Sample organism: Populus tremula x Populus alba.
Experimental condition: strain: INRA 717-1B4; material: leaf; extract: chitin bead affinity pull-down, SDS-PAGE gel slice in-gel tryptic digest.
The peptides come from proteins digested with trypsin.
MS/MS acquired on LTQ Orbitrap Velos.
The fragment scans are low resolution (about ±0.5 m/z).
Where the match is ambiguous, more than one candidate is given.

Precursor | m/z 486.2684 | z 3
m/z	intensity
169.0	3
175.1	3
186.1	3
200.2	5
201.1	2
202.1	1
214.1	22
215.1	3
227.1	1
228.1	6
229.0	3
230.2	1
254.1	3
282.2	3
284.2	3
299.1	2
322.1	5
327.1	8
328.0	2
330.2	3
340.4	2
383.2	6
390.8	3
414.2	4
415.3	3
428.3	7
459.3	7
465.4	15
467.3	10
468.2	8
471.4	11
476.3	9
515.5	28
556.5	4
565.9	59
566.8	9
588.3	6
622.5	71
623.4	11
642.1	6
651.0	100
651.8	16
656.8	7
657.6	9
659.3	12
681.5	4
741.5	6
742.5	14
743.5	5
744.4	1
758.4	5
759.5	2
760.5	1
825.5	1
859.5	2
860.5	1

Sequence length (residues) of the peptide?
A total of 13 residues.

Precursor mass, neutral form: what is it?
In daltons, 1455.783, from (m/z − 1.00728) × 3.

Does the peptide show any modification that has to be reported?
Yes, specifically carbamidomethylation on the N-terminus.

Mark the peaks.
y12(2+)	651.0
y11(2+)	622.5
y10(2+)	565.9
y9(2+)	515.5
b2	214.1
y5	659.3
b5-H2O	467.3
b3	327.1
b4	428.3
y3	459.3
y4	588.3
y6	758.4
y2	322.1
a2	186.1
y5(2+)	330.2
y1	175.1
y7	859.5
y6 M+1	759.5
y7 M+1	860.5

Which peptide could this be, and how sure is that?
(+57.02)-VGLTGLTVAEHFR
Assignment confidence: 0.85
Competing matches: none found